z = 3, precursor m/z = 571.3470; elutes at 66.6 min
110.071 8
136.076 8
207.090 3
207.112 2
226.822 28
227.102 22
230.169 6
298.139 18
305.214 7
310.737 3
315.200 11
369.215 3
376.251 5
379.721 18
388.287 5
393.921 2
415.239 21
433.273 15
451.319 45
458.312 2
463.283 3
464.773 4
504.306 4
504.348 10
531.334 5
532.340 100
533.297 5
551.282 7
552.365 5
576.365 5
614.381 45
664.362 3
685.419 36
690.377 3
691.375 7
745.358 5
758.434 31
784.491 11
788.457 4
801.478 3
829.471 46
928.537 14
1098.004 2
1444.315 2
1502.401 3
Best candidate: [+304.2071]-AGVPEAVVAYK[+304.2071]
Estimated probability: 99%
Modifications: a TMTpro tag on the N-terminus and a TMTpro tag on K11
Theoretical neutral mass: 1711.0166 Da
Bond coverage: 9 of 10
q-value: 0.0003
Protein match: DUF333 domain-containing protein (Bd2055, Q6MLF6)
Species: Bdellovibrio bacteriovorus
Neutral mass: 1711.019 Da
Identified fragments: {"532.340": "b3", "829.471": "b6", "614.381": "y2", "451.319": "y1", "685.419": "y3", "758.434": "b5", "227.102": "internal-PE", "298.139": "internal-PEA", "433.273": "b2", "928.537": "b7", "784.491": "y4", "504.348": "a3", "136.076": "Imm-Y", "305.214": "tag ion", "376.251": "b1", "801.478": "a6"}

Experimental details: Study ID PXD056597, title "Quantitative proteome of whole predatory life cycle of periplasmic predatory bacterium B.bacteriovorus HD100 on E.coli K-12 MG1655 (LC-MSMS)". Sample source (organism): Bdellovibrio bacteriovorus HD100. Sample details: strain: HD100 and K-12 MG1655; material: cell pellet; genotype: wild type; medium: Ca/HEPES buffer. Proteins were proteolysed with trypsin. Instrument used: Orbitrap Fusion Lumos.